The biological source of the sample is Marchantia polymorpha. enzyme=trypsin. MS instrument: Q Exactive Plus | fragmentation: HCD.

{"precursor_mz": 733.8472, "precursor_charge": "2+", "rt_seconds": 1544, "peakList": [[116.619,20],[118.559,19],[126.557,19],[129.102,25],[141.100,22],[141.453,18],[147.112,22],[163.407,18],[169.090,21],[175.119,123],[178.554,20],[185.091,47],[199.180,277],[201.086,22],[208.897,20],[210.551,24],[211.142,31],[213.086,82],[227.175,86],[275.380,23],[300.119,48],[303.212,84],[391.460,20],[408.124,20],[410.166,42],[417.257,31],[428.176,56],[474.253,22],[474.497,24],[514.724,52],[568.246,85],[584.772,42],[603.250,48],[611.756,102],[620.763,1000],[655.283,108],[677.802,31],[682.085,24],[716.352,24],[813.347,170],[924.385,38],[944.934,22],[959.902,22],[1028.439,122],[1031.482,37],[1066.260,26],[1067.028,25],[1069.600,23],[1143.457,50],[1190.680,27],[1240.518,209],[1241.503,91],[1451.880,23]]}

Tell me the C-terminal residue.
It is arginine (R).

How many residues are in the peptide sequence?
It has 13 residues.

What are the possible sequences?
LIPDSQGTSC[+47.9847]NKR - 90%

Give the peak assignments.
175.119 → y1
303.212 → y2
417.257 → y3
568.246 → y4
655.283 → y5
813.347 → y7
1028.439 → y9
514.724 → y9++
1143.457 → y10
1240.518 → y11
620.763 → y11++
227.175 → b2
924.385 → y8-NH3
611.756 → y11-H2O++
199.180 → a2
185.091 → int PD-CO
211.142 → int IP
213.086 → int PD
300.119 → int PDS
428.176 → int PDSQ